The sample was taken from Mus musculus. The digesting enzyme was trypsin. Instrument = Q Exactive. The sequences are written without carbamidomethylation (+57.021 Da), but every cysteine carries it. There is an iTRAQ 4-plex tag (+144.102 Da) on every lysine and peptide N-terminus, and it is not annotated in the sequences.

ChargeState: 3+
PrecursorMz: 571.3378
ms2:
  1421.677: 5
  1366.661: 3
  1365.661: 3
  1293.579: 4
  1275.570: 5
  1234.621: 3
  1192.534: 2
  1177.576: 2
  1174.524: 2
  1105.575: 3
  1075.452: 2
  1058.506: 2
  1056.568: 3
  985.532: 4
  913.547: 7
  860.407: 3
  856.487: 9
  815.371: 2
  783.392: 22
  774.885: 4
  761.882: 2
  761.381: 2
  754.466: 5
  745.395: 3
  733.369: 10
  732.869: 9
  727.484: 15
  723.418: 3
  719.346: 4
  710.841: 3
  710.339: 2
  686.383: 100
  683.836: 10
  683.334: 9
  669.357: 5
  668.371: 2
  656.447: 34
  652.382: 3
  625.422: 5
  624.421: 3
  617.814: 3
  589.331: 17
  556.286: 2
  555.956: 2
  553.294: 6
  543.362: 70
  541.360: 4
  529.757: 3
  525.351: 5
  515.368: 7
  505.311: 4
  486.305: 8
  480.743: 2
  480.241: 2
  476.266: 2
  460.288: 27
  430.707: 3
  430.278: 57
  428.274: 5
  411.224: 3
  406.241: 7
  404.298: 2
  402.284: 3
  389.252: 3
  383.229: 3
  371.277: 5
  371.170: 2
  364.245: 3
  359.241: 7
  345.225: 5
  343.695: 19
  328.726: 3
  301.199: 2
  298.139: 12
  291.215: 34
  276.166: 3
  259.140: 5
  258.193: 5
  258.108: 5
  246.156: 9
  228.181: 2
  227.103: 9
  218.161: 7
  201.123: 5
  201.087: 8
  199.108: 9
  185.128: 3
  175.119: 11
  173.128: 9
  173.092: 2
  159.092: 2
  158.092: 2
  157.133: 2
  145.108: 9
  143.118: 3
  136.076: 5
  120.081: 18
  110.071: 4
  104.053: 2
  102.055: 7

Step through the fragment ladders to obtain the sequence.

From precursor m/z 571.3378 and charge 3+, the neutral mass comes to 1710.992 Da.

Start at 19.018 (water plus a proton) and follow the y series from the C-terminus:
y1 175.119: +156.101 = R
y2 276.166: +101.047 = T
y3 389.252: +113.086 = L/I
y4 460.288: +71.036 = A
y5 589.331: +129.043 = E
y6 686.383: +97.052 = P
y8 856.487: +170.104 = possibly A + V, or G + L/I
y9 985.532: +129.045 = E
y10 1056.568: +71.036 = A
From the final y ion to the full peptide (MH+): 655.43 = residues not identified by this step

The b ladder begins at 1.007 (a proton) and is read from the N-terminus:
b1 246.156: +245.149 = T with the terminal +144.10
b2 359.241: +113.085 = L/I
b3 430.278: +71.037 = A
b4 543.362: +113.084 = L/I
b5 656.447: +113.085 = L/I
b6 727.484: +71.037 = A
b ion 913.547: +186.063 = possibly W, or A + D, or E + G

Joining the ladders at b 913.547 and y 856.487: 57.03 = G
Joining the ladders at b 913.547 and y 686.383: 113.08 = L/I

TIAIIAEGIPEALTR matches; calculated mass 1711.000 Da. The steps do not tell L from I, so the letters chosen there are not shown by the ladders.

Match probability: 99%
Labelled peaks:
175.12 → y1
276.17 → y2
389.25 → y3
460.29 → y4
589.33 → y5
686.38 → y6
343.70 → y6(2+)
856.49 → y8
985.53 → y9
1056.57 → y10
246.16 → b1
359.24 → b2
430.28 → b3
543.36 → b4
656.45 → b5
727.48 → b6
913.55 → b8
158.09 → y1-NH3
259.14 → y2-NH3
668.37 → y6-H2O
669.36 → y6-NH3
525.35 → b4-H2O
218.16 → a1
402.28 → a3
515.37 → a4
157.13 → IA-CO internal
173.09 → AE-CO internal
185.13 → IA internal
199.11 → PE-CO internal
201.09 → AE internal
227.10 → PE internal
258.11 → AEG internal
298.14 → PEA internal
411.22 → IPEA internal
102.06 → imm. E
145.11 → whole tag